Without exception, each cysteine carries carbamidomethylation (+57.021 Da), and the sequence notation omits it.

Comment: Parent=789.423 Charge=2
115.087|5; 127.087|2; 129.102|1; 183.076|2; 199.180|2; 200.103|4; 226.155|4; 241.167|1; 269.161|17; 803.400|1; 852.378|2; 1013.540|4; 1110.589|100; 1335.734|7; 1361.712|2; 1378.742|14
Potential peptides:
1. AQPK(+43.01)PPINENISAR | 40%
2. none of these | 60%
Measured neutral mass: 1576.831 Da
Peak labels: 803.400 [y7] | 1013.540 [y9] | 1110.589 [y10] | 1378.742 [y12] | 200.103 [b2] | 1361.712 [y12-NH3] | 183.076 [b2-NH3] | 269.161 [a3]

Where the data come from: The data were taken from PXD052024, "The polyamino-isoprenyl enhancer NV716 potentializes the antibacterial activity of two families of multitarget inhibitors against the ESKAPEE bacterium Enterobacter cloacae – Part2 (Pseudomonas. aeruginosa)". Sample origin: Pseudomonas aeruginosa BWHPSA046. The sample: strain: PAO1; material: total cell lysate; extract: streptavidin enrichment of desthiobiotin-clicked proteins. Protease: trypsin. Instrument: Q Exactive Plus. Fragment m/z values are singly charged equivalents where a charge could be assigned, and as recorded otherwise.